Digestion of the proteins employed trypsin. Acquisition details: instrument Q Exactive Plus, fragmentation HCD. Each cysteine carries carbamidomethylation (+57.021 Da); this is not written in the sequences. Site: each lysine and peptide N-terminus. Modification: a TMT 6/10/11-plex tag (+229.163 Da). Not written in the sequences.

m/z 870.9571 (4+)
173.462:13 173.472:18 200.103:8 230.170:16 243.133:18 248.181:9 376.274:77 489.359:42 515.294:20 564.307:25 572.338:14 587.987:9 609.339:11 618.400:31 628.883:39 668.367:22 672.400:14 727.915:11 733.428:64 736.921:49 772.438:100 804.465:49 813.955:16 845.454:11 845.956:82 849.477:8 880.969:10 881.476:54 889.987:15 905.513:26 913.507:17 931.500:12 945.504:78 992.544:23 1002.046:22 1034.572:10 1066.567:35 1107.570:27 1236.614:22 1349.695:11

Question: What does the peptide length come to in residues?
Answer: 25 residues in total.

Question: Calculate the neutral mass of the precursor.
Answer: The value is 3479.799 Da, the product of (m/z − 1.00728) and 4.

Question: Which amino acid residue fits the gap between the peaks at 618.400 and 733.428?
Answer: The spacing of 115.028 matches aspartate (D), whose residue mass is 115.027.

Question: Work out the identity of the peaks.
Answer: y1 +K 376.274, y2 +L 489.359, y3 +E 618.400, y4 +D 733.428, y5 +A 804.465, y6 +T 905.513, y7 +S 992.544, y8 +D 1107.570, y9 +E 1236.614, y10 +I 1349.695, b6^2+ 572.338, b7^2+ +L 628.883, b8^2+ +S 672.400, b9^2+ +E 736.921, b10^2+ +A 772.438, b11^2+ +M[+15.9949] 845.956, b12^2+ +A 881.476, b13^2+ +Q 945.504, b14^2+ +L 1002.046, b15^2+ +E 1066.567, b9-H2O^2+ 727.915, int QA 200.103, int IE 243.133, whole tag 230.170

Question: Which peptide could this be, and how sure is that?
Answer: DKIEQALSEAM[+15.9949]AQLEIEDSTADELK - 98%

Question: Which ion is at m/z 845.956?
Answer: Identity of m/z 845.956: b11^2+ - the first 11 residues (DKIEQALSEAM), charge 2+.

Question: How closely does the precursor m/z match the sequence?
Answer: The computed m/z is 870.9613; the error is therefore -4.8 ppm.